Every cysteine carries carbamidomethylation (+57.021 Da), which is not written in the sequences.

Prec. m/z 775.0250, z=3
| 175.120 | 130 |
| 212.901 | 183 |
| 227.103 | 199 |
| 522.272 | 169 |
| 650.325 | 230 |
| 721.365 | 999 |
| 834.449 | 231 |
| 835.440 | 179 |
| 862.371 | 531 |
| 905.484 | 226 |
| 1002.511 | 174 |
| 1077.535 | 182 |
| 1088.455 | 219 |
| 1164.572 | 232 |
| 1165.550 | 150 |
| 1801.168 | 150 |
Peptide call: TRDTWDSPEASGDAIAQAFER 99%
Mods: none | Formula: C98H147N29O37 | Calculated mass: 2322.0513 Da | Intensity explained: 84% | Cleavages seen: 10 of 20 | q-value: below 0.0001 | Observed mass: 2322.053 Da
Peak labels: y1 = 175.120, y4 = 522.272, y5 = 650.325, y6 = 721.365, y7 = 834.449, y8 = 905.484, y10 = 1077.535, y11 = 1164.572, b7 = 862.371, b9 = 1088.455, y9-H2O = 1002.511, internal-PE = 227.103

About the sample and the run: The sample analysed here came from Microbacterium sp. Shotgun proteomics of the bacterium Microbacterium sp. Viu2A exposed to 10 µM uranyl nitrate versus an unexposed control. Cells were sampled 30 min, 4 h and 24 h after exposure, and proteins were identified against a database derived from the strain's complete genome. Sample details: strain: Viu2A. The peptides result from digestion with trypsin. Instrument for these spectra: Q Exactive HF.